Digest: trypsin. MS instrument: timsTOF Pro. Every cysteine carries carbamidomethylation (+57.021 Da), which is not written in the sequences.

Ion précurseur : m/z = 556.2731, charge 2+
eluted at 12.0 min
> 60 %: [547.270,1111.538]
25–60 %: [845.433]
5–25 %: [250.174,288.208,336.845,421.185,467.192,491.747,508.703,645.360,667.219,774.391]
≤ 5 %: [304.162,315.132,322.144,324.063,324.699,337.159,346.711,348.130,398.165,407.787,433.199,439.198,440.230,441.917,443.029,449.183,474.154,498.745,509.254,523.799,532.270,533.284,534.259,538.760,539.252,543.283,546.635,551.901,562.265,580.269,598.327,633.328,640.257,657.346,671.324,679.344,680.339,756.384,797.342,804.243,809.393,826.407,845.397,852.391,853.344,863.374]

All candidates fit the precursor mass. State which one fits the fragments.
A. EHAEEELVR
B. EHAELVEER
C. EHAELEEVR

Answer: B

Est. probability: 99%
Marked peaks: 304.16 [y2+]; 433.20 [y3+]; 532.27 [y4+]; 645.36 [y5+]; 774.39 [y6+]; 845.43 [y7+]; 491.75 [y8++]; 467.19 [b4+]; 580.27 [b5+]; 679.34 [b6+]; 756.38 [y6-H2O+]; 449.18 [b4-H2O+]; 562.27 [b5-H2O+]; 547.27 [precursor-H2O++]; 1111.54 [precursor+]